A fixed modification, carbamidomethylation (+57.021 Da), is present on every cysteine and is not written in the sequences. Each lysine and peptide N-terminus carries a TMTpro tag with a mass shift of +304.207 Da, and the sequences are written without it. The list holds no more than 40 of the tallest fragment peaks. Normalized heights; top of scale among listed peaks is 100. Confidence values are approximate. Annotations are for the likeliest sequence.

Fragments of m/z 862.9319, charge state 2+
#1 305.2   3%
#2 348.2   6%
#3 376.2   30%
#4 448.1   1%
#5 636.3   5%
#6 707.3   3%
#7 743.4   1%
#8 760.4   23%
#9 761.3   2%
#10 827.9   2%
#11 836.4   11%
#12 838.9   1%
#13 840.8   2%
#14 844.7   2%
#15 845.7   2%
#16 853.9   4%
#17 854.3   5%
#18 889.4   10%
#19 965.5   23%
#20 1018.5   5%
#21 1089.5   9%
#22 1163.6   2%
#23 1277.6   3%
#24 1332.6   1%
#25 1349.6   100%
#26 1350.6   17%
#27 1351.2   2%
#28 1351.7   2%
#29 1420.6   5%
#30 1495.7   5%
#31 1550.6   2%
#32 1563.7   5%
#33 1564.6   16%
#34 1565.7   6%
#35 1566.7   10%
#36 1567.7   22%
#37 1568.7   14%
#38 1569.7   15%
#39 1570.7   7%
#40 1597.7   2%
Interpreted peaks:
- y6, 760.4
- y7, 889.4
- y8, 1018.5
- y9, 1089.5
- y11, 1349.6
- b1, 376.2
- b3, 636.3
- b4, 707.3
- b5, 836.4
- b6, 965.5
- b8, 1163.6
- b9, 1277.6
- b11, 1550.6
- y6-NH3, 743.4
- y11-NH3, 1332.6
- a1, 348.2
- parent-H2O 2+, 853.9
- y6 M+1, 761.3
- y11 M+1, 1350.6
Leading candidate: APYAEEPTNWSR
Assignment confidence: firm, 99%
Mods: only the fixed ones; Chemical formula: C71[13C]7H114N18[15N]2O24; Calculated monoisotopic mass: 1723.8490 Da; Error: +0.1 ppm; Bond coverage: 8 of 11; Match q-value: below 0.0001

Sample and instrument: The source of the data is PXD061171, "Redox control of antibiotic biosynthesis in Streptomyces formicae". The sample analysed here came from Streptomyces formicae. Experimental condition: material: whole-cell biomass; medium: SFM agar; time: 5 days growth. Proteolysis: trypsin. Precursors were fragmented using CID; instrument: Orbitrap Eclipse. The fragment scans are low resolution (about ±0.5 m/z).